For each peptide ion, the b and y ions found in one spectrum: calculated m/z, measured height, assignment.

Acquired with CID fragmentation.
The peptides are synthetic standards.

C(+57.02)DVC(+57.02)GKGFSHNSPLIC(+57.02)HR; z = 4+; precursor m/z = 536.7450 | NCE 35
158.074 (4) y3(3+),
175.119 (140) y1,
233.464 (41) y5(3+),
236.608 (105) y3(2+),
276.065 (259) b2,
293.150 (161) y4(2+),
294.825 (10) y7(3+),
312.178 (225) y2,
349.692 (44) y5(2+),
360.644 (42) b6(2+),
375.133 (328) b3,
378.526 (47) y9(3+),
383.492 (87) b10(3+),
389.155 (41) b7(2+),
398.218 (999) y6(2+),
421.506 (494) b11(3+),
441.734 (490) y7(2+),
450.517 (49) b12(3+),
472.209 (992) y3,
475.567 (175) y12(3+),
482.868 (407) b13(3+),
498.756 (460) y8(2+),
506.205 (190) b9(2+),
537.272 (19) y14(3+),
558.257 (118) b15(3+),
567.285 (256) y9(2+),
574.734 (147) b10(2+),
585.293 (795) y4,
592.185 (143) b5,
610.801 (131) y10(2+),
611.601 (107) b16(3+),
631.756 (207) b11(2+),
661.981 (547) y17(3+),
675.272 (787) b12(2+),
684.336 (147) y11(2+),
698.377 (259) y5,
712.846 (387) y12(2+),
720.280 (60) b6,
723.798 (78) b13(2+),
776.894 (94) y13(2+),
777.302 (94) b7,
780.340 (786) b14(2+),
795.429 (988) y6,
805.404 (28) y14(2+),
836.882 (138) b15(2+),
882.461 (194) y7,
885.420 (22) y15(2+),
916.897 (99) b16(2+),
924.370 (17) b8,
996.504 (30) y8,
1349.536 (9) b12

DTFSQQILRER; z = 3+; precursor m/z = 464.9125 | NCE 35
175.119 (12) y1,
217.082 (136) b2,
230.635 (9) y3(2+),
287.177 (16) y4(2+),
304.162 (5) y2,
343.719 (23) y5(2+),
364.150 (17) b3,
407.748 (52) y6(2+),
451.182 (27) b4,
471.778 (56) y7(2+),
515.294 (474) y8(2+),
545.288 (8) b9(2+),
573.347 (5) y4,
579.241 (2) b5,
588.828 (999) y9(2+),
609.809 (8) b10(2+),
639.352 (1) y10(2+),
686.431 (1) y5,
707.299 (3) b6,
814.489 (1) y6,
820.384 (1) b7,
933.468 (1) b8,
1089.569 (1) b9,
1218.611 (1) b10

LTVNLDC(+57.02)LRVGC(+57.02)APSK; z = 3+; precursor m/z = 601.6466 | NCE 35
215.139 (43) b2,
234.145 (1) y2,
310.147 (2) y6(2+),
314.207 (5) b3,
331.198 (4) y3,
359.681 (1) y7(2+),
402.235 (3) y4,
428.250 (12) b4,
437.732 (22) y8(2+),
494.274 (10) y9(2+),
541.334 (18) b5,
543.292 (21) b9(2+),
562.265 (6) y5,
574.289 (48) y10(2+),
592.826 (34) b10(2+),
619.287 (16) y6,
621.337 (2) b11(2+),
631.803 (298) y11(2+),
656.361 (8) b6,
688.345 (155) y12(2+),
701.352 (2) b12(2+),
718.355 (20) y7,
736.871 (10) b13(2+),
745.366 (532) y13(2+),
785.397 (10) b14(2+),
794.900 (999) y14(2+),
816.392 (1) b7,
828.913 (5) b15(2+),
845.424 (176) y15(2+),
874.456 (1) y8,
929.476 (1) b8,
987.540 (1) y9,
1085.577 (1) b9,
1147.571 (1) y10

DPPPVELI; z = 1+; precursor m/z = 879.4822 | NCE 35
310.140 (10) b3,
374.229 (3) y3,
407.193 (3) b4,
473.297 (1) y4,
506.261 (50) b5,
570.350 (17) y5,
635.304 (263) b6,
667.403 (999) y6,
748.388 (523) b7,
764.455 (102) y7

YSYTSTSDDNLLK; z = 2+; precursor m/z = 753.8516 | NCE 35
251.103 (57) b2,
260.197 (43) y2,
373.281 (31) y3,
414.166 (51) b3,
453.232 (11) y8(2+),
487.324 (136) y4,
515.214 (247) b4,
547.272 (8) y10(2+),
602.246 (185) b5,
602.351 (185) y5,
628.804 (490) y11(2+),
672.320 (30) y12(2+),
703.293 (58) b6,
717.378 (264) y6,
790.325 (12) b7,
804.410 (611) y7,
905.352 (770) b8,
905.457 (770) y8,
992.490 (999) y9,
1020.379 (49) b9,
1093.537 (749) y10,
1134.422 (18) b10,
1247.506 (70) b11,
1256.600 (273) y11,
1343.633 (118) y12,
1360.590 (118) b12

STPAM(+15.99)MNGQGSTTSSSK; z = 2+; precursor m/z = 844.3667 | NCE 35
286.140 (1) b3,
321.177 (7) y3,
357.177 (2) b4,
377.682 (3) y8(2+),
408.209 (17) y4,
470.223 (1) y10(2+),
504.212 (4) b5,
509.257 (12) y5,
610.304 (19) y6,
635.253 (6) b6,
666.282 (5) y13(2+),
697.336 (18) y7,
701.800 (4) y14(2+),
749.296 (14) b7,
750.327 (999) y15(2+),
754.358 (74) y8,
800.851 (33) y16(2+),
806.317 (15) b8,
882.416 (18) y9,
934.376 (18) b9,
939.438 (56) y10,
991.397 (5) b10,
1053.481 (53) y11,
1078.429 (1) b11,
1179.477 (1) b12,
1184.521 (32) y12,
1280.525 (8) b13,
1331.557 (25) y13,
1367.557 (3) b14,
1402.594 (7) y14,
1454.589 (3) b15,
1499.646 (10) y15,
1541.621 (4) b16

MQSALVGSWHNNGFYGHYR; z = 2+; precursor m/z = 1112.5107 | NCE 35
338.182 (22) y2,
347.138 (3) b3,
418.175 (3) b4,
475.241 (25) y3,
531.260 (38) b5,
532.263 (132) y4,
564.255 (4) y9(2+),
606.285 (16) b11(2+),
630.328 (53) b6,
632.784 (19) y10(2+),
663.306 (3) b12(2+),
687.349 (34) b7,
695.326 (137) y5,
725.824 (16) y11(2+),
765.351 (51) b14(2+),
769.340 (11) y12(2+),
774.381 (15) b8,
797.850 (136) y13(2+),
842.394 (59) y6,
847.385 (184) y14(2+),
875.394 (18) b16(2+),
899.416 (198) y7,
903.927 (156) y15(2+),
939.445 (75) y16(2+),
960.461 (35) b9,
982.961 (200) y17(2+),
1013.459 (184) y8,
1025.455 (40) b18(2+),
1046.990 (53) y18(2+),
1097.520 (122) b10,
1127.502 (363) y9,
1211.563 (100) b11,
1264.561 (548) y10,
1325.606 (120) b12,
1382.627 (58) b13,
1450.640 (191) y11,
1529.695 (157) b14,
1537.672 (149) y12,
1594.693 (999) y13,
1692.759 (101) b15,
1693.762 (210) y14,
1749.780 (34) b16,
1806.846 (61) y15,
1877.883 (19) y16,
1886.839 (54) b17,
1964.915 (24) y17

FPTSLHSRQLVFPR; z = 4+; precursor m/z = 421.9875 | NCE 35
175.119 (24) y1,
210.124 (4) y3(2+),
245.128 (28) b2,
272.172 (23) y2,
305.856 (3) y7(3+),
309.500 (9) b8(3+),
316.200 (5) y5(2+),
342.179 (23) b6(2+),
346.176 (10) b3,
352.186 (11) b9(3+),
380.229 (5) y6(2+),
385.695 (281) b7(2+),
389.880 (75) b10(3+),
418.247 (1) y10(3+),
419.240 (1) y3,
433.208 (5) b4,
447.258 (22) y11(3+),
458.280 (18) y7(2+),
463.746 (9) b8(2+),
471.926 (8) b12(3+),
480.941 (396) y12(3+),
501.796 (133) y8(2+),
504.277 (7) b13(3+),
513.291 (999) y13(3+),
518.309 (56) y4,
527.775 (22) b9(2+),
546.292 (18) b5,
570.325 (54) y9(2+),
584.317 (39) b10(2+),
626.867 (9) y10(2+),
631.393 (10) y5,
633.851 (24) b11(2+),
670.383 (75) y11(2+),
683.351 (2) b6,
707.385 (3) b12(2+),
720.907 (25) y12(2+),
759.451 (4) y6,
915.552 (1) y7

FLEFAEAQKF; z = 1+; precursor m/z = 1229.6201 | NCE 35
390.202 (206) b3,
422.240 (74) y3,
493.277 (294) y4,
537.271 (116) b4,
608.308 (280) b5,
622.320 (276) y5,
693.357 (234) y6,
737.350 (598) b6,
808.388 (949) b7,
840.425 (527) y7,
936.446 (999) b8,
969.468 (294) y8,
1064.541 (412) b9,
1082.552 (227) y9

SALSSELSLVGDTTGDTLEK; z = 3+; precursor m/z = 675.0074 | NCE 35
195.123 (6) y3(2+),
245.647 (18) y4(2+),
272.160 (343) b3,
276.155 (31) y2,
303.161 (8) y5(2+),
359.193 (258) b4,
389.239 (27) y3,
446.225 (98) b5,
490.233 (94) y9(2+),
490.287 (94) y4,
568.278 (172) y11(2+),
575.267 (236) b6,
605.314 (104) y5,
624.820 (93) y12(2+),
662.336 (291) y6,
688.351 (149) b7,
724.878 (80) y14(2+),
763.383 (214) y7,
775.383 (163) b8,
789.399 (151) y15(2+),
832.915 (363) y16(2+),
864.431 (65) y8,
876.431 (999) y17(2+),
888.467 (296) b9,
979.458 (62) y9,
987.536 (196) b10,
1036.479 (305) y10,
1044.557 (43) b11,
1135.548 (31) y11,
1159.584 (27) b12,
1248.632 (2) y12,
1260.632 (9) b13,
1335.664 (3) y13,
1361.679 (2) b14,
1448.748 (2) y14

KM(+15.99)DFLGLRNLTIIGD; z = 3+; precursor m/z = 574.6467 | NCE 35
191.066 (72) y2,
196.086 (1) b3(2+),
276.138 (5) b2,
304.150 (130) y3,
326.162 (5) b5(2+),
391.165 (2) b3,
411.215 (13) b7(2+),
417.234 (26) y4,
451.259 (14) y8(2+),
489.266 (32) b8(2+),
507.801 (175) y9(2+),
518.282 (334) y5,
538.233 (63) b4,
546.287 (515) b9(2+),
592.854 (17) y11(2+),
602.829 (58) b10(2+),
631.366 (15) y6,
651.317 (7) b5,
653.353 (72) b11(2+),
666.388 (10) y12(2+),
708.339 (13) b6,
709.895 (825) b12(2+),
745.409 (22) y7,
766.437 (999) b13(2+),
794.948 (138) b14(2+),
797.419 (12) y14(2+),
821.423 (22) b7,
901.510 (23) y8,
977.524 (2) b8,
1014.594 (8) y9,
1071.616 (1) y10,
1204.651 (1) b10